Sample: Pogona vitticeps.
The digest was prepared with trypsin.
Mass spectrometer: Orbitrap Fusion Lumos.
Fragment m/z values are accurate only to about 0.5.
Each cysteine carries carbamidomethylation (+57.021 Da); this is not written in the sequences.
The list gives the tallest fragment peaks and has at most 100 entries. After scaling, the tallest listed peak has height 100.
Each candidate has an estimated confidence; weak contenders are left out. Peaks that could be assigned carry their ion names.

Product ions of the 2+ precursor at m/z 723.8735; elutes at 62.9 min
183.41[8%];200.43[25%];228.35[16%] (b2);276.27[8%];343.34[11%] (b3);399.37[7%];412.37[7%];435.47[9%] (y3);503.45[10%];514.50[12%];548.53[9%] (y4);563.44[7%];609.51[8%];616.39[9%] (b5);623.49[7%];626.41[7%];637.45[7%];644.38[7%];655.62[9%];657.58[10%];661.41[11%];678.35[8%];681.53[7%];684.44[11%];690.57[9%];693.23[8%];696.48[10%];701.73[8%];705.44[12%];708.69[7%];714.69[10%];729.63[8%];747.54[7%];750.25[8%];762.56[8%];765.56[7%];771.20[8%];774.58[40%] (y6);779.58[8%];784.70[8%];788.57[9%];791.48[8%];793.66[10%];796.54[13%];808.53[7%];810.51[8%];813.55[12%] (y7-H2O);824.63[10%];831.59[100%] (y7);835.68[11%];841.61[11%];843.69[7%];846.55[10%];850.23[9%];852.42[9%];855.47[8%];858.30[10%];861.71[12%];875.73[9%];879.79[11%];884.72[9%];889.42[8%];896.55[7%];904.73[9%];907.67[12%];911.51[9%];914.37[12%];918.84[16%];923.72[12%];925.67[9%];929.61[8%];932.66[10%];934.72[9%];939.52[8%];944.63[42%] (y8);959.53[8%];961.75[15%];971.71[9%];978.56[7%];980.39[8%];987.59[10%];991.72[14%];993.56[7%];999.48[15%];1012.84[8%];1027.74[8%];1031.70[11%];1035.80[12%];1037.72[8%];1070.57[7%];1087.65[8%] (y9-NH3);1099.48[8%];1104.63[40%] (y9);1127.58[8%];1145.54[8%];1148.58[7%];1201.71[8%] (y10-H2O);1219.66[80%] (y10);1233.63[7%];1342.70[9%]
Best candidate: NLDCLGPEILFR
ID confidence: very high
Mods: only the fixed ones
Theoretical neutral mass: 1445.7337 Da
Explained intensity: 32%
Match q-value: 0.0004
Observed mass: 1445.732 Da
Order taken from the database: N1-L2, P7-E8, L10-R12